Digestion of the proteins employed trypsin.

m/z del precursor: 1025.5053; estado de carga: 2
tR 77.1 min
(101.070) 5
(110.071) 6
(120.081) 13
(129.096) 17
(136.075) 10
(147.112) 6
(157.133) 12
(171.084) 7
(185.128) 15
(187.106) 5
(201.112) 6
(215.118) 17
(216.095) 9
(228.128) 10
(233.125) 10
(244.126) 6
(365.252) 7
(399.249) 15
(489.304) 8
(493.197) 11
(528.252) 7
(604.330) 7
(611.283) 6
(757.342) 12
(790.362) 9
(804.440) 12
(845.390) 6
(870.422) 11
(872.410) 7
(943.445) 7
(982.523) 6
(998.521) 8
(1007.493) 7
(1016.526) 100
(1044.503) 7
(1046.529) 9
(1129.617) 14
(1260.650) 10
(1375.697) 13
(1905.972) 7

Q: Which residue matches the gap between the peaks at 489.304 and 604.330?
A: The gap equals 115.026 and corresponds to aspartate (D), which has a residue mass of 115.027.

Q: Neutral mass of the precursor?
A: Neutral mass = 2 × (m/z − 1.00728) = 2048.996 Da.

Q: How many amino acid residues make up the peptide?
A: Residues: 18.

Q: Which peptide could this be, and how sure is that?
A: ALLDDFDMIPDSLDTQIK (99%)

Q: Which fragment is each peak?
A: 101.070 [imm Q]; 120.081 [imm F]; 147.112 [y1]; 157.133 [a2]; 185.128 [b2]; 489.304 [y4]; 604.330 [y5]; 790.362 [b7]; 804.440 [y7]; 998.521 [y9-H2O]; 1016.526 [y9]; 1129.617 [y10]; 1260.650 [y11]

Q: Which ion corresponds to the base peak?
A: The peak at m/z 1016.526 is y9: the last 9 residues (PDSLDTQIK), charge 1+.

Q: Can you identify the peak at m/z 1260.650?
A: Ion: y11. m/z: 1260.650. Corresponds to the last 11 residues (MIPDSLDTQIK), charge 1+.

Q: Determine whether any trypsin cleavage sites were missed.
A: Missed sites: 0.